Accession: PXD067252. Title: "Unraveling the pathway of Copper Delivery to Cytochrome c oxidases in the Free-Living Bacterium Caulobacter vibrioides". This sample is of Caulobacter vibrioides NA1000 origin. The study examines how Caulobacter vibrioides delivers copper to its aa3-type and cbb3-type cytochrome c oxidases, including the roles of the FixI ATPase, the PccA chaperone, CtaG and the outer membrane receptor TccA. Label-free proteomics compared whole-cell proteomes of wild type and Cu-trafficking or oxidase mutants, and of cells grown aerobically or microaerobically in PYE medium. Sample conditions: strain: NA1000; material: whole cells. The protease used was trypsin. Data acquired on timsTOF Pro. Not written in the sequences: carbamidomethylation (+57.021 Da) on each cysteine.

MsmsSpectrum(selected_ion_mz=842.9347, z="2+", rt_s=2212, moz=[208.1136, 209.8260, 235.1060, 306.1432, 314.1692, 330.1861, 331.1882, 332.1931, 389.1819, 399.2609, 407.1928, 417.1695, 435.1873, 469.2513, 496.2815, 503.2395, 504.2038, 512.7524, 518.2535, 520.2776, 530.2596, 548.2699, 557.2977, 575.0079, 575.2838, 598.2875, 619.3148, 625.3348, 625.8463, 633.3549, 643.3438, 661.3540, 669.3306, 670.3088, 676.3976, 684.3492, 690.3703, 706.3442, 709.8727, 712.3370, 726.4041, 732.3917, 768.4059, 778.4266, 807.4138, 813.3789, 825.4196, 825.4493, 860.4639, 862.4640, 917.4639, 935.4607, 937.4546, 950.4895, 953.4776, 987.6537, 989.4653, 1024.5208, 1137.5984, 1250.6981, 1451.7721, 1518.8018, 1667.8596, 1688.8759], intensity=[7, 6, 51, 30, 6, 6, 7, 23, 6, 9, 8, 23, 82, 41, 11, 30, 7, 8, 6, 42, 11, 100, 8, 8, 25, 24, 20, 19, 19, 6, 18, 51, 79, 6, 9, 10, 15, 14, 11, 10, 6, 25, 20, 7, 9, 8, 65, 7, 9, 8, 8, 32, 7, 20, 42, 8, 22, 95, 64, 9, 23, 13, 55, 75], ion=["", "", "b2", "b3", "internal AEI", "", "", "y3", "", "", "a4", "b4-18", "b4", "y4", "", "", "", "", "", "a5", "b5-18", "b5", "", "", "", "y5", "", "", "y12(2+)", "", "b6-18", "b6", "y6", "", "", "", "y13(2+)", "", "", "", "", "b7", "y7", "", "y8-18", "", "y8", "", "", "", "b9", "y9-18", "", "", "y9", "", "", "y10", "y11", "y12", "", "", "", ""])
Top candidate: SFAEIIAQGVAEHNAK
Confidence in the match: very strong
Modifications: none | Formula: C74H117N21O24 | Monoisotopic mass: 1683.8580 Da | Mass error: -1.9 ppm | Matched intensity: 66% | Bonds covered: 12 of 15 | From protein: Antitoxin ParD3 (parD3, P0CW74) | Organism: Caulobacter vibrioides | Stretches of unproven order: S1-F2, N14-K16